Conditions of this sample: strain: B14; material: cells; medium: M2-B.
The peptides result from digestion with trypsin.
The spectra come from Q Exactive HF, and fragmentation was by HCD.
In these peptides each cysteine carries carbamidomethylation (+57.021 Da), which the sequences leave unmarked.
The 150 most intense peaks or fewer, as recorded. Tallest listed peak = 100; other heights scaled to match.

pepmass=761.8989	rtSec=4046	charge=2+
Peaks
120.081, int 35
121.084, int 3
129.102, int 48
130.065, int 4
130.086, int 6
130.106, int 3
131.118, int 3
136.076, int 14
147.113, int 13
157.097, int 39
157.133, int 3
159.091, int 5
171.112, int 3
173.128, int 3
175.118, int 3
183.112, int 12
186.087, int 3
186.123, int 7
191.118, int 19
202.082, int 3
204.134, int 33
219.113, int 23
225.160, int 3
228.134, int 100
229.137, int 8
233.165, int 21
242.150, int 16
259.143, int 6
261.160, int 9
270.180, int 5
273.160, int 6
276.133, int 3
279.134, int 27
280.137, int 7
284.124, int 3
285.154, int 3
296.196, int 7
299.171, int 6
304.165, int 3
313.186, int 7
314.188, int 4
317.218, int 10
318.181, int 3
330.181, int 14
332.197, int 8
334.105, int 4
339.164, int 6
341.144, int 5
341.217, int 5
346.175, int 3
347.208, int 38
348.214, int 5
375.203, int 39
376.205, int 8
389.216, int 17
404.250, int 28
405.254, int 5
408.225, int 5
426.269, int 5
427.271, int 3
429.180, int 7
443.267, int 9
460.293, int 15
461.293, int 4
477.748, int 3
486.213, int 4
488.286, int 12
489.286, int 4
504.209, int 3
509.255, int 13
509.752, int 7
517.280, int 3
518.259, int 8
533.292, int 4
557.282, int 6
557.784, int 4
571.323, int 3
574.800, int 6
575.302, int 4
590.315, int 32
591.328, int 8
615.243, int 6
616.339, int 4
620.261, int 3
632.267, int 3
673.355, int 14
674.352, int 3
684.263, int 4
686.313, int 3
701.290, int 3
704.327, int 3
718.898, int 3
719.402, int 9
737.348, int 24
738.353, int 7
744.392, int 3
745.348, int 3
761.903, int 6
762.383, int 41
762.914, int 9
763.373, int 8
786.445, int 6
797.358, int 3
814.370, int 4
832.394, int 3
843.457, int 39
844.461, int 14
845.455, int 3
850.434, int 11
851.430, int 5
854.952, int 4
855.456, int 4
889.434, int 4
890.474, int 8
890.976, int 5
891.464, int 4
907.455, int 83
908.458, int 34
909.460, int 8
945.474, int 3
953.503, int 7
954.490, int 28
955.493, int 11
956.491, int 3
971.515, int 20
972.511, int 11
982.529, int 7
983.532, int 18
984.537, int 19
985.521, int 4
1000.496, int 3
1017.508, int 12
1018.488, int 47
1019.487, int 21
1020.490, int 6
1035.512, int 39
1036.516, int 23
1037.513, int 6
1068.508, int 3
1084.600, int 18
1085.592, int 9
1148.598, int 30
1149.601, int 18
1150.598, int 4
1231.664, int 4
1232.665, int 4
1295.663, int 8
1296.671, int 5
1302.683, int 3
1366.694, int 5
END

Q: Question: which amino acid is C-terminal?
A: Lysine [K].

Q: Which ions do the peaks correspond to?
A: b3 228.13; y9 907.46; a2 129.10; y10-NH3 1018.49; y10 1035.51; b4 375.20; b2 157.10; y9-CH4SO 843.46; a4 347.21; immonium F 120.08; y9 isotope 908.46; y2 204.13; y6 590.32; y11 1148.60; y4 404.25; y7 737.35; y10 isotope 1036.52; int(AF) 219.11; y10-NH3 isotope 1019.49; int(FI-CO) 233.17; y10-CH4SO 971.52; int(AF-CO) 191.12; y11-CH4SO 1084.60; y11 isotope 1149.60; int(FIQ) 389.22; int(IQ) 242.15; a5 460.29; y9-CH4SO isotope 844.46; y7-CH4SO 673.36; y10-H2O++ 509.26; y1 147.11; y10-H2O 1017.51; b5 488.29; y10-CH4SO isotope 972.51; y8 850.43; y3 317.22; int(FI) 261.16; y12 1295.66; b3 isotope 229.14; int(AFI) 332.20; y10++ 518.26; b4 isotope 376.21; y9 2nd isotope 909.46; y2-H2O 186.12; y10-H2O++ isotope 509.75; y7 isotope 738.35; prec++ 761.90; y10 2nd isotope 1037.51; y10-NH3 2nd isotope 1020.49; y1-NH3 130.09; y11++ 574.80; int(IQG) 299.17; b8 786.45; y4 isotope 405.25; a4 isotope 348.21; y12 isotope 1296.67; y13 1366.69; y8 isotope 851.43; y5 533.29; y12-CH4SO isotope 1232.67; y12-CH4SO 1231.66; y11 2nd isotope 1150.60; b5 isotope 489.29; int(M[+15.9949]GE) 334.11; y11++ isotope 575.30; a5 isotope 461.29; b6 616.34; immonium F isotope 121.08; int(VAF) 318.18; int(QG) 186.09; int(VA) 171.11; a2 isotope 130.11

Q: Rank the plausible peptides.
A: GVAFIQGLM[+15.9949]GESIGK - 99%

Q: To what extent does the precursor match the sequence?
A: We calculate m/z 761.9003, so the error is -1.9 ppm.